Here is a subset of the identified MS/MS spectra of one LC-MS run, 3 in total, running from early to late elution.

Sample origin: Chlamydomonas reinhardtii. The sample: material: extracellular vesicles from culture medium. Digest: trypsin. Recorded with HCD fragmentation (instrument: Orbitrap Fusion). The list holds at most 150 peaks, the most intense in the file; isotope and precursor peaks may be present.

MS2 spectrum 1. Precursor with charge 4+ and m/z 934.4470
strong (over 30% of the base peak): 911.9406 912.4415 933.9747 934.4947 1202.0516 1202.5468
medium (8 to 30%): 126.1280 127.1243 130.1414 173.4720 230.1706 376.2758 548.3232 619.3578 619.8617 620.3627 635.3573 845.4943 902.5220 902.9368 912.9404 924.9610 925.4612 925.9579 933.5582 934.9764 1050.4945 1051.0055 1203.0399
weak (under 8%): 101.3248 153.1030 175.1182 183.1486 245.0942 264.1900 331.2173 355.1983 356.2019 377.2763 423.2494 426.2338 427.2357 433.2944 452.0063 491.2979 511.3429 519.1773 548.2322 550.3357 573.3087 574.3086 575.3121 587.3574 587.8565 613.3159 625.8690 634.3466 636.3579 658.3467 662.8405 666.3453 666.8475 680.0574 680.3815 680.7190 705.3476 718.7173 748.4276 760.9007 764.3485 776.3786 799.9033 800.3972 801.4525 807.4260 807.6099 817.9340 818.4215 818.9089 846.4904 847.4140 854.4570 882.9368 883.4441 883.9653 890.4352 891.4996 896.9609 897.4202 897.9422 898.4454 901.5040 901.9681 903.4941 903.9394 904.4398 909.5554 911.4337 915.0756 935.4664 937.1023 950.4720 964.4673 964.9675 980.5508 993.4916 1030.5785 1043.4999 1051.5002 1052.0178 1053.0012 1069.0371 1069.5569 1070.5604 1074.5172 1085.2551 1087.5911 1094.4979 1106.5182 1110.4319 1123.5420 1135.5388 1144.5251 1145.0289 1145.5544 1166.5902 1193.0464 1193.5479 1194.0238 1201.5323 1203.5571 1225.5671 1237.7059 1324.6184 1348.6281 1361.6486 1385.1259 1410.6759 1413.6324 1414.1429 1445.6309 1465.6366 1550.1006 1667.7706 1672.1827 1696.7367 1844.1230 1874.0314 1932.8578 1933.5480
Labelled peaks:
- y1, 376.2758
- y2, 491.2979
- y3, 548.3232
- y4, 635.3573
- y5, 748.4276
- y6, 845.4943
- y6++, 423.2494
- y7, 902.5220
- y9, 1030.5785
- y10, 1087.5911
- y12++, 666.3453
- b1, 331.2173
- b4, 705.3476
- b5, 776.3786
- b6, 847.4140
- b10++, 760.9007
- b11++, 818.4215
- b12++, 882.9368
- b13++, 964.4673
- b15++, 1050.4945
- b17++, 1144.5251
- b18++, 1202.0516
- y12-CH4SO++, 634.3466
- b17-H2O++, 1135.5388
- b18-H2O++, 1193.0464
- internal GPIS, 355.1983
- intact tag, 230.1706
- reporter, 126.1280
- reporter, 127.1243
- reporter, 130.1414
- y1 isotope, 377.2763
- y4 isotope, 636.3579
- y12++ isotope, 666.8475
- y6 isotope, 846.4904
- b12++ isotope, 883.4441
- b13++ isotope, 964.9675
- b15++ isotope, 1051.0055
- b15++ 2nd isotope, 1051.5002
- b17++ isotope, 1145.0289
- b18-H2O++ isotope, 1193.5479
- b18++ isotope, 1202.5468
- b18++ 2nd isotope, 1203.0399
Sequence: [TMT6plex]-TVC[Carbamidomethyl]DAAGC[Carbamidomethyl]VK[TMT6plex]DEYGDSTDPM[Oxidation]GGAGPISGDK[TMT6plex] with an M+1 precursor, 0.90; [TMT6plex]-TVC[Carbamidomethyl]DAAGC[Carbamidomethyl]VK[TMT6plex]DEYGDSTDP[Oxidation]MGGAGPISGDK[TMT6plex] with an M+1 precursor, 0.05
Backbone bonds with an ion: 20 of 29; Source protein: Peptidase M11 gametolysin domain-containing protein (CHLRE_03g144564v5, A8J363)

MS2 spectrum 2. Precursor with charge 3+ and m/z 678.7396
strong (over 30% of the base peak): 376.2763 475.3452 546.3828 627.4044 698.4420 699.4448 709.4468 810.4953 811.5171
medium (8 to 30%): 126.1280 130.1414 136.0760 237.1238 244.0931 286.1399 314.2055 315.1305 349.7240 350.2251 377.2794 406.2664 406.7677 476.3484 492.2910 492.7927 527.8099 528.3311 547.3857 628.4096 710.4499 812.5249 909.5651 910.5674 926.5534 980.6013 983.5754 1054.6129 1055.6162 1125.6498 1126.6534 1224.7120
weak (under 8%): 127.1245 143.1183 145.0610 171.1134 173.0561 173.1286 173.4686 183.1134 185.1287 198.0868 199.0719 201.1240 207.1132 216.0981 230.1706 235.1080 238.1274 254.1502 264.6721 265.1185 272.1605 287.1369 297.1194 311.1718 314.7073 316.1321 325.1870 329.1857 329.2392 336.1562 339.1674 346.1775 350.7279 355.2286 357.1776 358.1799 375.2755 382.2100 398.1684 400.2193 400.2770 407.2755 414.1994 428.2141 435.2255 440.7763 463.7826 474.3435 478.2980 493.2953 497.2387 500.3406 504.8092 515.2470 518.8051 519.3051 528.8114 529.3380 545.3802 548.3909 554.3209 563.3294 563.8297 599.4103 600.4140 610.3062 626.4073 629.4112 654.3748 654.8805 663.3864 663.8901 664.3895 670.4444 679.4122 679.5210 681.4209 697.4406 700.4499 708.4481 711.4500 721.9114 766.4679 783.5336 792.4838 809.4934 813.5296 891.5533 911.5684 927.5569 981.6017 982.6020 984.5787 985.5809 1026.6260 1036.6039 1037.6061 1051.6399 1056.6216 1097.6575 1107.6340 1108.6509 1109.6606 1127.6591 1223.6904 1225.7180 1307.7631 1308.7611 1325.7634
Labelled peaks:
- y1, 376.2763
- y2, 475.3452
- y3, 546.3828
- y4, 709.4468
- y4++, 355.2286
- y5, 810.4953
- y6, 909.5651
- y7, 980.6013
- y8, 1051.6399
- y9, 1108.6509
- y10, 1223.6904
- b1, 329.2392
- b2, 400.2770
- b3, 528.3311
- b4, 627.4044
- b5, 698.4420
- b7, 926.5534
- b8, 983.5754
- b9, 1054.6129
- b10, 1125.6498
- b11, 1224.7120
- b12, 1325.7634
- y5-H2O, 792.4838
- y6-H2O, 891.5533
- b5-NH3, 681.4209
- b9-H2O, 1036.6039
- b10-H2O, 1107.6340
- b12-H2O, 1307.7631
- a3, 500.3406
- a4, 599.4103
- a5, 670.4444
- a10, 1097.6575
- internal VA-CO, 143.1183
- internal N[Deamidated]G-CO, 145.0610
- internal VA, 171.1134
- internal N[Deamidated]G, 173.0561
- internal VT-CO, 173.1286
- internal VT-H2O, 183.1134
- internal AL, 185.1287
- internal VT, 201.1240
- internal YA-CO, 207.1132
- internal YA, 235.1080
- internal TY-CO, 237.1238
- internal N[Deamidated]GA, 244.0931
- internal AVT-H2O, 254.1502
- internal TY, 265.1185
- internal AVT, 272.1605
- internal LN[Deamidated]G, 286.1399
- internal N[Deamidated]GAA, 315.1305
- internal TYA, 336.1562
- internal ALN[Deamidated]G, 357.1776
- internal AVTY, 435.2255
- immonium Y, 136.0760
- intact tag, 230.1706
- reporter, 126.1280
- reporter, 127.1245
- reporter, 130.1414
- internal TY-CO isotope, 238.1274
- internal N[Deamidated]GAA isotope, 316.1321
- internal ALN[Deamidated]G isotope, 358.1799
- y1 isotope, 377.2794
- y2 isotope, 476.3484
- b3 isotope, 529.3380
- y3 isotope, 547.3857
- y3 2nd isotope, 548.3909
- a4 isotope, 600.4140
- b4 isotope, 628.4096
- b4 2nd isotope, 629.4112
- b5 isotope, 699.4448
- b5 2nd isotope, 700.4499
- y4 isotope, 710.4499
- y4 2nd isotope, 711.4500
- y6 isotope, 910.5674
- y6 2nd isotope, 911.5684
- b7 isotope, 927.5569
- y7 isotope, 981.6017
- y7 2nd isotope, 982.6020
- b8 isotope, 984.5787
- b8 2nd isotope, 985.5809
- b9-H2O isotope, 1037.6061
- b9 isotope, 1055.6162
- b9 2nd isotope, 1056.6216
- y9 isotope, 1109.6606
- b10 isotope, 1126.6534
- b10 2nd isotope, 1127.6591
- b11 isotope, 1225.7180
- b12-H2O isotope, 1308.7611
Sequence: [TMT6plex]-VAQVALN[Deamidated]GAAVTYAVK[TMT6plex], 0.99
Backbone bonds with an ion: 15 of 15

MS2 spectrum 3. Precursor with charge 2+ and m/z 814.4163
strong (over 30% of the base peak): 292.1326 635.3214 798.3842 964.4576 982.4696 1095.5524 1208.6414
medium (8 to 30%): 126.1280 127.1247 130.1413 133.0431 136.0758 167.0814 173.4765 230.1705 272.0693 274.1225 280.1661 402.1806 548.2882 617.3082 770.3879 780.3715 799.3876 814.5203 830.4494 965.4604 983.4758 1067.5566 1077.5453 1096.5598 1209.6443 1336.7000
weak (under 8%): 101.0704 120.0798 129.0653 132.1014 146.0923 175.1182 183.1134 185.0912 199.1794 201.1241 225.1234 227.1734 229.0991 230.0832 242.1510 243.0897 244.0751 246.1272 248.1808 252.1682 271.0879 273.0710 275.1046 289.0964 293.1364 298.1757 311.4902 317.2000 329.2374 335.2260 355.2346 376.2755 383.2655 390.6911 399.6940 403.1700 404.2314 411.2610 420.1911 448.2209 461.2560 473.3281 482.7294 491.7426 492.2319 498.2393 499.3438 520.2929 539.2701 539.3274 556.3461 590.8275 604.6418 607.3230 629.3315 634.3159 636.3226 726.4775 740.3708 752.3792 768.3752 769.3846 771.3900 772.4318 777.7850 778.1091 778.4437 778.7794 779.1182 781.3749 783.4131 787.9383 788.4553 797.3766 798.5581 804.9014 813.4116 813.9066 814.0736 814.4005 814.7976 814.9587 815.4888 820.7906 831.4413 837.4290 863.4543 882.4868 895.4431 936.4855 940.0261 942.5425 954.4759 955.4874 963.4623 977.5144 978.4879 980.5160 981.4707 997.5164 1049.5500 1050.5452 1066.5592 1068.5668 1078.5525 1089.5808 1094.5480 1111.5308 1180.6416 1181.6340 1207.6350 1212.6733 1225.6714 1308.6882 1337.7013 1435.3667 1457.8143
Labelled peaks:
- y1, 132.1014
- y2, 292.1326
- y3, 420.1911
- y7, 830.4494
- b1, 317.2000
- b2, 404.2314
- b3, 461.2560
- b4, 548.2882
- b5, 635.3214
- b6, 798.3842
- b7, 895.4431
- b8, 982.4696
- b9, 1095.5524
- b10, 1208.6414
- b11, 1336.7000
- y2-H2O, 274.1225
- y3-H2O, 402.1806
- y3-NH3, 403.1700
- y5-NH3, 629.3315
- b5-H2O, 617.3082
- b6-H2O, 780.3715
- b8-H2O, 964.4576
- b9-H2O, 1077.5453
- a4, 520.2929
- a5, 607.3230
- a6, 770.3879
- a8, 954.4759
- a9, 1067.5566
- a10, 1180.6416
- internal PS-H2O, 167.0814
- internal SL-H2O, 183.1134
- internal PS, 185.0912
- internal LL-CO, 199.1794
- internal SL, 201.1241
- internal LL, 227.1734
- internal LQ, 242.1510
- internal PSL-H2O, 280.1661
- internal QC[Carbamidomethyl], 289.0964
- internal PSL, 298.1757
- internal LLQ, 355.2346
- internal PSLL, 411.2610
- immonium Q, 101.0704
- immonium C(cam), 133.0431
- immonium Y, 136.0758
- intact tag, 230.1705
- reporter, 126.1280
- reporter, 127.1247
- reporter, 130.1413
- y2 isotope, 293.1364
- b5 isotope, 636.3226
- a6 isotope, 771.3900
- b6-H2O isotope, 781.3749
- b6 isotope, 799.3876
- a8 isotope, 955.4874
- b8-H2O isotope, 965.4604
- b8 isotope, 983.4758
- a9 isotope, 1068.5668
- b9-H2O isotope, 1078.5525
- b9 isotope, 1096.5598
- b10 isotope, 1209.6443
- b11 isotope, 1337.7013
Sequence: [TMT6plex]-SSGSSYPSLLQC[Carbamidomethyl]L, 0.99
Backbone bonds with an ion: 12 of 12; Source protein: Trypsin (P00761); Specificity: one end was not made by the enzyme